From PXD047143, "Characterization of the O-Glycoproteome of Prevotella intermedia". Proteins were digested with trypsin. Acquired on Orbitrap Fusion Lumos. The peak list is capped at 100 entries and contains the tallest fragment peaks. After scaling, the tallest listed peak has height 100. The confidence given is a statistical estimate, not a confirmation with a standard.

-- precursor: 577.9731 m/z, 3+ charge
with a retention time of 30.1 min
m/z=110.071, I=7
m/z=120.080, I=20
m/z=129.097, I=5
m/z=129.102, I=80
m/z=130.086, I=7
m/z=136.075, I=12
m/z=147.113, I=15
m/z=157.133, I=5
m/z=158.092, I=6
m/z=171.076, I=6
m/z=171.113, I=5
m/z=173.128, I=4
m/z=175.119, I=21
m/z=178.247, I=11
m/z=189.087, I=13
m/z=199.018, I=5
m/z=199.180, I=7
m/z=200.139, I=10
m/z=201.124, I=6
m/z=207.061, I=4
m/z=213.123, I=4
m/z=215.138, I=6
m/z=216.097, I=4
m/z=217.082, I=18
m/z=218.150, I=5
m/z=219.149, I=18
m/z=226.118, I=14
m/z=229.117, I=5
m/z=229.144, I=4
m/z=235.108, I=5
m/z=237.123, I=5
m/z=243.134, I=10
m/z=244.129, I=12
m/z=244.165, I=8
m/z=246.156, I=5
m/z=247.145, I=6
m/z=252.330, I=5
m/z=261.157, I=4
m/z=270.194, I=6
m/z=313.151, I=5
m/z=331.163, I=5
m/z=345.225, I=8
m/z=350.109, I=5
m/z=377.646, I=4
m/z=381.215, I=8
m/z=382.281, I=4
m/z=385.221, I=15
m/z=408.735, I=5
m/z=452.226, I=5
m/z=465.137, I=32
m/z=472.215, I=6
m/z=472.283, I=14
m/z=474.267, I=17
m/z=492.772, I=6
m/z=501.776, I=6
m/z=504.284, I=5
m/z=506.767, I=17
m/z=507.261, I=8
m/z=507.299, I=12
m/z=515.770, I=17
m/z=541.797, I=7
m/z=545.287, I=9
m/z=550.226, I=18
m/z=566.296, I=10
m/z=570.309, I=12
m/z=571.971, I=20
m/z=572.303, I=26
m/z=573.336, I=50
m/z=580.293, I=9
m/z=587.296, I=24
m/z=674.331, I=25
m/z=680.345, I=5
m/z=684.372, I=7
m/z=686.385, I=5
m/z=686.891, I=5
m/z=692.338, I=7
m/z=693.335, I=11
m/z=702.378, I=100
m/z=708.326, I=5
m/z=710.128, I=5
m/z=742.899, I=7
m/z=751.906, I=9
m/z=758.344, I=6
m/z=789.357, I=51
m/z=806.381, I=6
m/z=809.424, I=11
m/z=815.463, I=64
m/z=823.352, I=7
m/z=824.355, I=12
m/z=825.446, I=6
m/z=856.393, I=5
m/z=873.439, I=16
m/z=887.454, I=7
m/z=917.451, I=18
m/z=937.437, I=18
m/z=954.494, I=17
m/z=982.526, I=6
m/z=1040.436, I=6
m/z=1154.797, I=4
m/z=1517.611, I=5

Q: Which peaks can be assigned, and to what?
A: y1-NH3 158.092 | internal VA 171.113 | y1 175.119 | internal ID-CO 201.124 | internal IE-CO 215.138 | internal ID 229.117 | internal IE 243.134 | internal N(deam)K 244.129 | y2 246.156 | b2 270.194 | internal SN(deam)K-H2O 313.151 | internal SN(deam)K 331.163 | y3 345.225 | b3 385.221 | y8++ 472.283 | y4 474.267 | b9-H2O++ 506.767 | b9-NH3++ 507.261 | b9++ 515.770 | p-H2O+++ 571.971 | p-NH3+++ 572.303 | y5 573.336 | b10++ 580.293 | b5 587.296 | b6 674.331 | y6-H2O 684.372 | y6 702.378 | b7 789.357 | y7 815.463 | b8 917.451

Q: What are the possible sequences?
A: RIDMASN(deam)KIEVEVAR, probability 0.99

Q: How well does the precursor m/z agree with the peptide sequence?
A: m/z (calc) = 577.9734; error = -0.6 ppm.

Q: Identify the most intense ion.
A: The peak at m/z 702.378 belongs to y6, i.e. the last 6 residues (EVEVAR), charge 1+.